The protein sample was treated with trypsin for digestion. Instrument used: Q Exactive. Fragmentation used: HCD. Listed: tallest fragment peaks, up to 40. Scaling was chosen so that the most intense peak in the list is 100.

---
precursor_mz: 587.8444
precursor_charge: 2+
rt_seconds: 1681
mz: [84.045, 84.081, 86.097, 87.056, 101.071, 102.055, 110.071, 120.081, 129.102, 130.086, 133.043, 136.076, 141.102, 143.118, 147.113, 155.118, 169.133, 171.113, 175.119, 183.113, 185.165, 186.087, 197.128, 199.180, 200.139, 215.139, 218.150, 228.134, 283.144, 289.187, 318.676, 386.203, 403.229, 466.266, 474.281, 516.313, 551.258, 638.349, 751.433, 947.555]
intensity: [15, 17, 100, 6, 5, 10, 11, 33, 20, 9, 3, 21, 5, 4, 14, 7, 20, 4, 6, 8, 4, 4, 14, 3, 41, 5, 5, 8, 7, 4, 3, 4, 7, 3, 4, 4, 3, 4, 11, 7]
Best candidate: NIPVLTAYGVK (almost certain)
Molecular formula: C55H91N13O15 | Calculated mass: 1173.6758 Da | Error: -1.3 ppm | Intensity explained: 66% | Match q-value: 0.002 | Precursor neutral mass: 1173.674 Da
Identified fragments:
84.081 immonium K-17
86.097 immonium L/I
87.056 a1
129.102 y1-18
130.086 y1-17
136.076 immonium Y
147.113 y1
169.133 internal PV-28
197.128 internal PV
200.139 a2
215.139 internal LT
228.134 b2
466.266 y4
474.281 y9(2+)
638.349 y6
751.433 y7
947.555 y9